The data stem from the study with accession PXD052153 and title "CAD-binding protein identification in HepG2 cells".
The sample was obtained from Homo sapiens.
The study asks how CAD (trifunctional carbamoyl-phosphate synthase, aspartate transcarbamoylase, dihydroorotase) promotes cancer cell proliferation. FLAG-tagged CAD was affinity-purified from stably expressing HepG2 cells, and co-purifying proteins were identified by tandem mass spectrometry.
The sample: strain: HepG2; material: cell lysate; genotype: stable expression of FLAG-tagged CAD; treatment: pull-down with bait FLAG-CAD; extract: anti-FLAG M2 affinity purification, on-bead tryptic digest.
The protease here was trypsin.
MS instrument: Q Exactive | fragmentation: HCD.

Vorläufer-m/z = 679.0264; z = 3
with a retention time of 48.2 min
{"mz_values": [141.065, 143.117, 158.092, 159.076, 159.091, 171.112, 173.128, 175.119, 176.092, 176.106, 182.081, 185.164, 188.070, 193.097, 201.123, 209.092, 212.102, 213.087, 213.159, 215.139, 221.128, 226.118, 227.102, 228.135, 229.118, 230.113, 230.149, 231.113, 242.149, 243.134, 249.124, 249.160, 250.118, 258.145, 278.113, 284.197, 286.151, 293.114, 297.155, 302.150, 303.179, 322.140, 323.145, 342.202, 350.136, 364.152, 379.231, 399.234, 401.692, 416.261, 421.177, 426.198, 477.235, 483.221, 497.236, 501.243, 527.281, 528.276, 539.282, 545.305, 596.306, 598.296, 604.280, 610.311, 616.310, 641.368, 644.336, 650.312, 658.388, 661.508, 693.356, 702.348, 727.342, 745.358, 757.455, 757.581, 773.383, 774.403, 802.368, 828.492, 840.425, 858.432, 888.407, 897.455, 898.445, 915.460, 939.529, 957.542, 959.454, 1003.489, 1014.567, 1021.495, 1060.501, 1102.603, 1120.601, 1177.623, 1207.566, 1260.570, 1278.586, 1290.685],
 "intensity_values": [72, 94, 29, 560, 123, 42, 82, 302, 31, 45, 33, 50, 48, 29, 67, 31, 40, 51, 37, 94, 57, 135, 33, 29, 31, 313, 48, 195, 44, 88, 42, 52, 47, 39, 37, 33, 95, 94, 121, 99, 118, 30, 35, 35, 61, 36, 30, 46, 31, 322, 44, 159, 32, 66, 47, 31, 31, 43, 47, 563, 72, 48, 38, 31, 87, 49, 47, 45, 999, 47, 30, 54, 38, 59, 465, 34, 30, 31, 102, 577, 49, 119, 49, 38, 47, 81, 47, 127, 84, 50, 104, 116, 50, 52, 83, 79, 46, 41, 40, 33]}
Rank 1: FTAPQAELYE[Carbamidomethyl]AVLEIQR
Certainty: weak
Not ruled out: FTAPQAE[Carbamidomethyl]LYEAVLEIQR (very weak)
These differ only in where the modification sits.
Interpreted peaks (best match):
  658.388 y5
  828.492 y7
  545.305 y4
  757.455 y6
  416.261 y3
  175.119 y1
  231.113 b2-H2O
  426.198 PQAE internal
  226.118 PQ internal
  297.155 APQ internal
  858.432 b8
  303.179 y2
  1021.495 b9
  1014.567 y8
  302.150 b3-H2O
  286.151 y2-NH3
  143.117 AV-CO internal
  215.139 EL-CO internal
  243.134 EL internal
  616.310 b6
  1177.623 y9
  350.136 YE[Carbamidomethyl] internal
  745.358 b7
  221.128 a2
  702.348 PQAELY internal
  1003.489 b9-H2O
  185.164 VL-CO internal
  840.425 b8-H2O
  641.368 y5-NH3
  598.296 b6-H2O
  539.282 PQAEL internal
  1207.566 b10
  399.234 y3-NH3
  242.149 IQ internal
  528.276 y4-NH3
  249.124 b2
  171.112 AV internal
  1260.570 b11-H2O
  1278.586 b11
  727.342 b7-H2O
  213.159 VL internal
  342.202 VLE internal
  284.197 AVL internal
  1290.685 y10
  477.235 AELY internal
  322.140 YE[Carbamidomethyl]-CO internal
  379.231 y6++
  158.092 y1-NH3